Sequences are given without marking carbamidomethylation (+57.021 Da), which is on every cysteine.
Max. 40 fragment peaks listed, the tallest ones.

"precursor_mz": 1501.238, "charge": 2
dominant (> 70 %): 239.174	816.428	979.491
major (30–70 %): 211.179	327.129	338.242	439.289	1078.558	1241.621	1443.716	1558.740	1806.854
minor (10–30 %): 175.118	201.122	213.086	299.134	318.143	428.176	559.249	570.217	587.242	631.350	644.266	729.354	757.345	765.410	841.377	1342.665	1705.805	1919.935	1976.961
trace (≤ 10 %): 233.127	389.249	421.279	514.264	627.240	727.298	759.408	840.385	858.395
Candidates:
#1 [Delta:H(2)C(2)]-VLVTPDNPYGLTFDTTYVYGQNQTIR - 85%
#2 other - 15%
Modified residues: an acetaldehyde adduct on the N-terminus; Monoisotopic mass: 3000.4869 Da; Bonds covered: 19 of 25; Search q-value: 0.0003; From protein: TonB-dependent receptor, plug (Fjoh_0928, A5FLE9); Location: 715-740; Order not fixed by the main ion series: V1-L2, P5-N7, P8-Y9, N22-Q23, T24-I25
Identified fragments: {"y1": 175.118, "internal VT": 201.122, "a2": 211.179, "internal PD": 213.086, "b2": 239.174, "internal PYG": 318.143, "internal PDN": 327.129, "b3": 338.242, "y3": 389.249, "b4-18": 421.279, "internal TPDN": 428.176, "b4": 439.289, "internal PDNPY": 587.242, "y5": 631.350, "internal PDNPYG": 644.266, "y6": 759.408, "b7": 765.410, "y7": 816.428, "y8": 979.491, "y9": 1078.558, "y10": 1241.621, "y11": 1342.665, "y12": 1443.716, "y13": 1558.740, "y14": 1705.805, "y15": 1806.854, "y16": 1919.935, "y17": 1976.961}

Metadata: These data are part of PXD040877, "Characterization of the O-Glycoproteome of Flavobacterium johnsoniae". Taxonomy: Flavobacterium johnsoniae UW101. Experimental condition: strain: UW101; material: soluble fraction; extract: SDS-PAGE gel bands, trypsin digest. Peptides were produced with trypsin as the protease. Mass spectrometer used: Orbitrap Fusion Lumos.